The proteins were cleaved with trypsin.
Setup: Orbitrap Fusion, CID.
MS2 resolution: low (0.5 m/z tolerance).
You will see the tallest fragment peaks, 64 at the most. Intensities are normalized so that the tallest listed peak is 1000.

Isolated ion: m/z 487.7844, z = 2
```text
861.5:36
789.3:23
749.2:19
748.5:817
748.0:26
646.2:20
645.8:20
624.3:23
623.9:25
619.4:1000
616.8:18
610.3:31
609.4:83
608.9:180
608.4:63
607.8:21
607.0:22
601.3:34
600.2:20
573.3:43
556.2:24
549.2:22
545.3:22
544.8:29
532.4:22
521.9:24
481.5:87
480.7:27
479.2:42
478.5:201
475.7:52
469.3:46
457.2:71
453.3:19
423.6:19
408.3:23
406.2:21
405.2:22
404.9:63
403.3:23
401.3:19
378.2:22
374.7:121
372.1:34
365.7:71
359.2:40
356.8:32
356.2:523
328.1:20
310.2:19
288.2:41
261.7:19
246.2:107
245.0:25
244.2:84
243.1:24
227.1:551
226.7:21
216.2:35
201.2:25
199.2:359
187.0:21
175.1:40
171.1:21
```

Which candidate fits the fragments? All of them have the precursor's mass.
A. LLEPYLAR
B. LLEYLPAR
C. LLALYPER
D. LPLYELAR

Candidate A.

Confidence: confident
Peak assignments:
  175.1 y1
  199.2 a2
  227.1 b2
  246.2 y2
  356.2 b3
  359.2 y3
  374.7 y6 2+
  453.3 b4
  478.5 prec-H2O 2+
  601.3 y5-H2O
  619.4 y5
  748.5 y6
  861.5 y7